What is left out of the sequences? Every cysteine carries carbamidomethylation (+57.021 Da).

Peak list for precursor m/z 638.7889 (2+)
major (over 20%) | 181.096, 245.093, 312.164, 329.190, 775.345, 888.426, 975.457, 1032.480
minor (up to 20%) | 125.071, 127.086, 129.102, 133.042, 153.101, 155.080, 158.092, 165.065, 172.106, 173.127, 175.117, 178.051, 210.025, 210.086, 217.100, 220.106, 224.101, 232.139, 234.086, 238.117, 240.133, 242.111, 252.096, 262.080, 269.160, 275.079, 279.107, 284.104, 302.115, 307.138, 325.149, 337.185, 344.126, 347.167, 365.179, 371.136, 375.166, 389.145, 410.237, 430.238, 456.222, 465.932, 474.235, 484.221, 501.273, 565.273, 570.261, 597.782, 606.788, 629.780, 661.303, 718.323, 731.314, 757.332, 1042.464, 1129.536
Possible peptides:
1. M(ox)PGSIGGCATPGR: secure, 99%
Formula: C50H85N17O18S2
Theoretical neutral mass: 1275.5700 Da
Explained intensity: 76%
Bond coverage: 12 of 12
Protein: Large ribosomal subunit protein uL3 (rplC, Q9L0E0)
Residues: 146-158
Protein's organism: Streptomyces coelicolor
Observed mass: 1275.563 Da
Annotation: 127.086 is internal PG-CO, 133.042 is imm. C(cam), 155.080 is internal PG, 158.092 is y1-NH3+, 175.117 is y1+, 181.096 is b2-CH4SO+, 217.100 is a2+, 224.101 is internal PGS-H2O, 232.139 is y2+, 238.117 is b3-CH4SO+, 242.111 is internal PGS, 245.093 is b2+, 275.079 is internal GGC, 284.104 is b3-H2O+, 302.115 is b3+, 312.164 is y3-NH3+, 325.149 is b4-CH4SO+, 329.190 is y3+, 371.136 is b4-H2O+, 389.145 is b4+, 430.238 is y4+, 484.221 is b5-H2O+, 501.273 is y5+, 565.273 is y12++, 606.788 is precursor-CH4SO++, 629.780 is precursor-H2O++, 661.303 is y6+, 718.323 is y7+, 757.332 is y8-H2O+, 775.345 is y8+, 888.426 is y9+, 975.457 is y10+, 1032.480 is y11+, 1129.536 is y12+

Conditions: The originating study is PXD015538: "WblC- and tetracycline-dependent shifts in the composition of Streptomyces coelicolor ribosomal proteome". Species: Streptomyces coelicolor A3(2). Experimental condition: strain: A3(2); material: 70S ribosome fraction; genotype: wblC deletion mutant; treatment: tetracycline; dose: 0.25 µg/ml; time: 2 h. Protease for the digest: trypsin. Acquired on Q Exactive with HCD.